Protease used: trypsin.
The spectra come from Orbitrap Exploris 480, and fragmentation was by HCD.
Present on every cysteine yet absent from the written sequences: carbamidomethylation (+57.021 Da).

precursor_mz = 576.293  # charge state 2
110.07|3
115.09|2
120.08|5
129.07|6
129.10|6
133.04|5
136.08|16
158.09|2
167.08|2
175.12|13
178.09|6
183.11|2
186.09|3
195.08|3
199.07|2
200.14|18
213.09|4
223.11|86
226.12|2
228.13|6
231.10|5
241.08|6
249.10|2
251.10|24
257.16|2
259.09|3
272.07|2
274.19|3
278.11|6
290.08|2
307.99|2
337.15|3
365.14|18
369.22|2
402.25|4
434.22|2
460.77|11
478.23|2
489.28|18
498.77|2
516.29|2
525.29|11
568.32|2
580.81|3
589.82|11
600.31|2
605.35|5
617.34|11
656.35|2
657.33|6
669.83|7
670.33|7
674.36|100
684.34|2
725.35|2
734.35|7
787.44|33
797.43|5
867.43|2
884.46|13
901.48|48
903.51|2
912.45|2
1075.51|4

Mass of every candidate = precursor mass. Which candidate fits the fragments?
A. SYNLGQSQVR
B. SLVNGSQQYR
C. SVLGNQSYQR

A; SYNLGQSQVR. b and y ions that find a matching peak: 11 for A, 1 for B and 1 for C.

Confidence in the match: firm, 99%
Annotated peaks: [(136.08, "Imm-Y"), (158.09, "y_1-NH3"), (175.12, "y_1"), (186.09, "internal GQ"), (200.14, "internal NL-CO"), (223.11, "a_2"), (228.13, "internal NL"), (251.10, "b_2"), (257.16, "y_2-NH3"), (274.19, "y_2"), (278.11, "internal YN"), (337.15, "a_3"), (365.14, "b_3"), (402.25, "y_3"), (478.23, "b_4"), (489.28, "y_4"), (600.31, "y_5-NH3"), (617.34, "y_5"), (656.35, "y_6-H2O"), (657.33, "y_6-NH3"), (674.36, "y_6"), (787.44, "y_7"), (884.46, "y_8-NH3"), (901.48, "y_8")]